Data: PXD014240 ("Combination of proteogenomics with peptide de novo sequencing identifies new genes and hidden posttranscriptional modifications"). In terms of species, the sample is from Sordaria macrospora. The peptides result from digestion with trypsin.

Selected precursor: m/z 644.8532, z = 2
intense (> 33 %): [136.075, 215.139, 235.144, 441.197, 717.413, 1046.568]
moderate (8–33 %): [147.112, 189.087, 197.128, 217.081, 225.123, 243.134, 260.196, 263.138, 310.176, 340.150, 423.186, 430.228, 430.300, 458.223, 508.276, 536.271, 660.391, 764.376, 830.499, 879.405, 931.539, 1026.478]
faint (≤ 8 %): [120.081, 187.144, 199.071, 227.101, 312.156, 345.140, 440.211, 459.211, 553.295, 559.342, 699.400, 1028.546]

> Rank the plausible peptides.
EIDTIGTEGIIK
Probability correct: 99%
Next best: n/a

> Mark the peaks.
y(1) (147.112) | y(2) (260.196) | y(4) (430.300) | y(5) (559.342) | y(6) (660.391) | y(7) (717.413) | y(8) (830.499) | y(9) (931.539) | y(10) (1046.568) | b(2) (243.134) | b(4) (459.211) | y(7)-H2O (699.400) | y(10)-H2O (1028.546) | b(2)-H2O (225.123) | b(3)-H2O (340.150) | b(4)-H2O (441.197) | a(2) (215.139) | internal-DT-CO (189.087) | internal-DT-H2O (199.071) | internal-DT (217.081) | internal-GTEG (345.140)

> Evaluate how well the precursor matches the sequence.
Against the calculated m/z of 644.8534, the error is -0.3 ppm.

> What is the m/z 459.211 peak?
The signal at m/z 459.211 corresponds to b(4), namely the first 4 residues (EIDT), charge 1+.

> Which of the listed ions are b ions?
b2 and b4.